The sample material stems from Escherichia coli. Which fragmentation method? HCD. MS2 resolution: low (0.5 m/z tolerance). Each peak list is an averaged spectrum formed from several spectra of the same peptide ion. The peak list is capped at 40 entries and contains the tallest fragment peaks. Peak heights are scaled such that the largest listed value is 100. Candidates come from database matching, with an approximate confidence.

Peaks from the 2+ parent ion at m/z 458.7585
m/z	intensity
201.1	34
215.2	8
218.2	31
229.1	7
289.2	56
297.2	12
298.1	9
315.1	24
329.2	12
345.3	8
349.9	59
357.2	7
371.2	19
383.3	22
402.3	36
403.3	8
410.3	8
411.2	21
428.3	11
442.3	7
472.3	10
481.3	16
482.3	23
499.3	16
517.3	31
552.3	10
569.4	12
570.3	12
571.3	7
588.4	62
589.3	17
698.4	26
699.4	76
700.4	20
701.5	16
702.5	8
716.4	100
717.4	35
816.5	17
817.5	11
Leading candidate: SIQADIAAK
Probability correct: 99%
Other possibilities: none in contention
Mods: none
Elemental formula: C39H69N11O14
Bonds covered: 6 of 8
From protein: Murein hydrolase activator EnvC (envC, P37690)
Protein's organism: Escherichia coli
Order taken from the database: S1-I2, A8-K9
Fragment annotation:
201.1	34	b2
215.2	8	n/a
218.2	31	y2
229.1	7	n/a
289.2	56	y3
297.2	12	n/a
298.1	9	n/a
315.1	24	n/a
329.2	12	b3
345.3	8	n/a
349.9	59	n/a
357.2	7	n/a
371.2	19	n/a
383.3	22	b4-NH3
402.3	36	y4
403.3	8	y4 iso1
410.3	8	n/a
411.2	21	n/a
428.3	11	n/a
442.3	7	n/a
472.3	10	n/a
481.3	16	n/a
482.3	23	n/a
499.3	16	y5-H2O
517.3	31	y5
552.3	10	n/a
569.4	12	n/a
570.3	12	n/a
571.3	7	n/a
588.4	62	y6
589.3	17	y6 iso1
698.4	26	y7-H2O
699.4	76	b7
700.4	20	b7 iso1
701.5	16	n/a
702.5	8	n/a
716.4	100	y7
717.4	35	y7 iso1
816.5	17	n/a
817.5	11	n/a